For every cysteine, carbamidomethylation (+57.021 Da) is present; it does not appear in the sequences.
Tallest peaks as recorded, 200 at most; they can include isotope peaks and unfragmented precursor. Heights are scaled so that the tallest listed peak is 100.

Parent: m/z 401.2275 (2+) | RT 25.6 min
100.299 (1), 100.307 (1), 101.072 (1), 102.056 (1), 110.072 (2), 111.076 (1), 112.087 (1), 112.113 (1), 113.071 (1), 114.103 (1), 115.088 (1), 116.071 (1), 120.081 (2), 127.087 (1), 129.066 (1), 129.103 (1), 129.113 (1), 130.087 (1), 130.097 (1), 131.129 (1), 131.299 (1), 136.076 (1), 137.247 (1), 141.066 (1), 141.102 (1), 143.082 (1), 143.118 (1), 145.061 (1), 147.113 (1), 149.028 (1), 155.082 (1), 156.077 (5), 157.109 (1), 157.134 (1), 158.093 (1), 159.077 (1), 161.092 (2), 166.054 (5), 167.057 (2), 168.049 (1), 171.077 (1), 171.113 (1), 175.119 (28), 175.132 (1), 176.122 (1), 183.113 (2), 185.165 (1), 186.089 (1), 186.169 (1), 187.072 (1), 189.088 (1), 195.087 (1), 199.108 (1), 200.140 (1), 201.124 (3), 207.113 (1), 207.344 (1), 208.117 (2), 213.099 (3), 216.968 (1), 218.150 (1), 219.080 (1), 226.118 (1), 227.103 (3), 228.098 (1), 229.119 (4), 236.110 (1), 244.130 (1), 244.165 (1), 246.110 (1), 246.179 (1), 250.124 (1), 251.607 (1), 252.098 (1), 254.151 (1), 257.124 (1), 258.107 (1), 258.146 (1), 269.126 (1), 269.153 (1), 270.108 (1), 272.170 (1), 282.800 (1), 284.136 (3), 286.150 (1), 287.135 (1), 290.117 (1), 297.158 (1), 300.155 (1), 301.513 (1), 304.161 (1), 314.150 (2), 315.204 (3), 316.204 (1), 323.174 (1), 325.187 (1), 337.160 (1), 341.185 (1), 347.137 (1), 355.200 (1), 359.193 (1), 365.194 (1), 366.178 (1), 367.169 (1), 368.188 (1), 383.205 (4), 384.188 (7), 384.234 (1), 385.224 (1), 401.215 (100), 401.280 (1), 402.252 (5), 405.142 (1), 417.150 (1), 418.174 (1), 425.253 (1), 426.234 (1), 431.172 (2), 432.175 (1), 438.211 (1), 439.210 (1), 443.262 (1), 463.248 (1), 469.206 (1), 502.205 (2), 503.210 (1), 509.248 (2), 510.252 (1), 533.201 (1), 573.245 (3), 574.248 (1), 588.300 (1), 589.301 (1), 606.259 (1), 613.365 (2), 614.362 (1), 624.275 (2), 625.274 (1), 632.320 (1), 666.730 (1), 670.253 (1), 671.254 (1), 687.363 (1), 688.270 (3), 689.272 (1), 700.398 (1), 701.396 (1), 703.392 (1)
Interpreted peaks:
mz,ion
147.113,y1 +K
218.150,y2 +A
315.204,y3 +P
443.262,y4 +Q
613.365,y6 +GL
700.398,y7 +S
189.088,b2 +TS
246.110,b3 +G
359.193,b4 +L
129.103,y1-H2O
130.087,y1-NH3
200.140,y2-H2O
201.124,y2-NH3
425.253,y4-H2O
426.234,y4-NH3
171.077,b2-H2O
228.098,b3-H2O
341.185,b4-H2O
161.092,a2
101.072,imm(Q)
316.204,y3 13C
701.396,y7 13C
First choice: TSGLQPAK (prob. 0.90)
Modifications: none | Formula: C34H60N10O12 | Calculated monoisotopic mass: 800.4392 Da | Precursor error: +1.5 ppm | Backbone bonds with an ion: 7 of 7 | Species: Gallus gallus | Observed mass: 800.440 Da

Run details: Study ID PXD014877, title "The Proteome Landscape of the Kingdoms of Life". Sample details: organism: Gallus gallus; fraction: high-pH fraction 7. Proteins were cut into peptides with trypsin. Note that the data were acquired on Q Exactive with HCD fragmentation.